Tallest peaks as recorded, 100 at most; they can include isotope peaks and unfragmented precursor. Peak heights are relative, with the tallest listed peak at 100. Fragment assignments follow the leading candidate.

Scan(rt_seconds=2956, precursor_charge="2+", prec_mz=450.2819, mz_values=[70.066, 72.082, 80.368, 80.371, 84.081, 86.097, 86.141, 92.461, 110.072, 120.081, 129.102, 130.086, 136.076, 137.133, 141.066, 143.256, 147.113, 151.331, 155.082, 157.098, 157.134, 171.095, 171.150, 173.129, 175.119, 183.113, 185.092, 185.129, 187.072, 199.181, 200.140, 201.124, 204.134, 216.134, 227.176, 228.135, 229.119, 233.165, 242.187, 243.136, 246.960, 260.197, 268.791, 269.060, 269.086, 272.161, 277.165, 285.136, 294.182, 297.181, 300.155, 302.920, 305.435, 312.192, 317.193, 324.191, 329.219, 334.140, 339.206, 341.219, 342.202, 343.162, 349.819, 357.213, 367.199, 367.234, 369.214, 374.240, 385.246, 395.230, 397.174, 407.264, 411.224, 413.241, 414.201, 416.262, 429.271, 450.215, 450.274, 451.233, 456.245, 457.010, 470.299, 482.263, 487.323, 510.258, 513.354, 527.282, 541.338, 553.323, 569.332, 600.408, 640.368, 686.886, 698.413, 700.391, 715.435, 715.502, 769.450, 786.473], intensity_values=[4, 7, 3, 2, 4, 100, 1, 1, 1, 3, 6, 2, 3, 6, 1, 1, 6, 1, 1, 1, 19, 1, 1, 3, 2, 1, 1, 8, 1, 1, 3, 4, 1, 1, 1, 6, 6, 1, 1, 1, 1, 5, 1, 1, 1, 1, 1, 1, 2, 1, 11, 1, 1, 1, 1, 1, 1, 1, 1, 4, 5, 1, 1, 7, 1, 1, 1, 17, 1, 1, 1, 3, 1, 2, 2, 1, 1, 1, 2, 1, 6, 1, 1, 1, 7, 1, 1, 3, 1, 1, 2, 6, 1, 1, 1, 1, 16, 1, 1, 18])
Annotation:
| m/z | ion |
|---|---|
| 147.113 | y1 +K |
| 260.197 | y2 +L |
| 374.240 | y3 +N |
| 487.323 | y4 +I |
| 600.408 | y5 +L |
| 715.435 | y6 +D |
| 786.473 | y7 +A |
| 185.129 | b2 +IA |
| 300.155 | b3 +D |
| 413.241 | b4 +L |
| 640.368 | b6 +IN |
| 129.102 | y1-H2O |
| 130.086 | y1-NH3 |
| 242.187 | y2-H2O |
| 357.213 | y3-NH3 |
| 470.299 | y4-NH3 |
| 698.413 | y6-NH3 |
| 769.450 | y7-NH3 |
| 395.230 | b4-H2O |
| 157.134 | a2 |
| 272.161 | a3 |
| 385.246 | a4 |
| 187.072 | int. AD |
| 199.181 | int. LI-CO |
| 200.140 | int. IN-CO |
| 201.124 | int. DL-CO |
| 227.176 | int. LI |
| 228.135 | int. IN |
| 229.119 | int. DL |
| 341.219 | int. LIN |
| 342.202 | int. DLI |
| 456.245 | int. DLIN |
| 84.081 | K-NH3 immonium |
| 86.097 | L/I immonium |
First choice: IADLINLK
Match probability: 0.99
Modified residues: none
Calculated monoisotopic mass: 898.5488 Da
Error: +0.5 ppm
Explained intensity: 78%
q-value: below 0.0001
Observed mass: 898.549 Da
Residues the ladder does not order: none

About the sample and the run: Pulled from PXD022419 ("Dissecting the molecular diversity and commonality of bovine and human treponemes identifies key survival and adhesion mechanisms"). Sample conditions: organism: Treponema phagedenis; material: cell pellet. The digesting enzyme was trypsin. The instrument was Q Exactive.